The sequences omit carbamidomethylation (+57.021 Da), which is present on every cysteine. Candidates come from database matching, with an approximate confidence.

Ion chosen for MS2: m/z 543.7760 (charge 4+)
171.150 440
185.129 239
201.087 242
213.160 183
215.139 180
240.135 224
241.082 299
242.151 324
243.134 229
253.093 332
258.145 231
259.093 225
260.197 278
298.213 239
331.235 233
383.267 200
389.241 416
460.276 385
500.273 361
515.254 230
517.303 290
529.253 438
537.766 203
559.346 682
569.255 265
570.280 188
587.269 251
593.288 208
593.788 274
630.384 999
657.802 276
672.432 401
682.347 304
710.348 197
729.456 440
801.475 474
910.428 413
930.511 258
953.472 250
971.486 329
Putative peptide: DHSKLEAEFQEEVLQLEK
Confidence in the match: 0.99
Close rivals: none found
Molecular formula: C95H150N24O34
Error: +0.1 ppm
Share of listed intensity explained: 39%
Cleavages seen: 10 of 17
Source protein: Nucleosome assembly protein (FUG_LOCUS343219, A0A2H3HCM5)
Position in protein: 99-116
Neutral mass: 2171.075 Da
Identified fragments:
253.093: b(2)
258.145: y(2)-H2O
389.241: y(3)
500.273: y(4)-NH3
517.303: y(4)
529.253: b(9)^2+
593.288: b(10)^2+
593.788: b(10)^2+ iso1
630.384: y(5)
657.802: b(11)^2+
710.348: b(6)
729.456: y(6)
910.428: b(8)

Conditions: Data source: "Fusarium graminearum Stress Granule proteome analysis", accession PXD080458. Taxonomy: Fusarium graminearum. Conditions of this sample: extract: stress granule-enriched fraction. The proteins were cleaved with trypsin. Instrument = Q Exactive.